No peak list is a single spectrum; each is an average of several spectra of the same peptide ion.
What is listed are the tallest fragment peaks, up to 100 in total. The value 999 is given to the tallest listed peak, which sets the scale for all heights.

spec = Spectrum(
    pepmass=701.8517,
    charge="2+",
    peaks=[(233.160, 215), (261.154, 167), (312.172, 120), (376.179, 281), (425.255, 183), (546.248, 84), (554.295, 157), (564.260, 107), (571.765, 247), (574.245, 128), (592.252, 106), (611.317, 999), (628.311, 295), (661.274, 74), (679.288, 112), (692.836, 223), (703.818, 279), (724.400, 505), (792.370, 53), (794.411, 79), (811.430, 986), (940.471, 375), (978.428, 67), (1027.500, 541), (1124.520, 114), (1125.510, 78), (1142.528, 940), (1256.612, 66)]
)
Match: FLDSESLGELHR
Confidence: near certain
Elemental formula: C61H95N17O21
Calculated mass: 1401.6888 Da
Share of listed intensity explained: 94%
Explained peaks: 233.16 a2; 261.15 b2; 312.17 y2; 376.18 b3; 425.26 y3; 554.30 y4; 564.26 a5; 571.77 y10²⁺; 574.25 b5-H2O; 592.25 b5; 611.32 y5; 628.31 y11²⁺; 661.27 b6-H2O; 679.29 b6; 692.84 precursor-H2O²⁺; 724.40 y6; 792.37 b7; 794.41 y7-NH3; 811.43 y7; 940.47 y8; 978.43 b9; 1027.50 y9; 1124.52 y10-H2O; 1125.51 y10-NH3; 1142.53 y10

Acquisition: Sampled organism(s): Zea mays. The method of fragmentation was CID.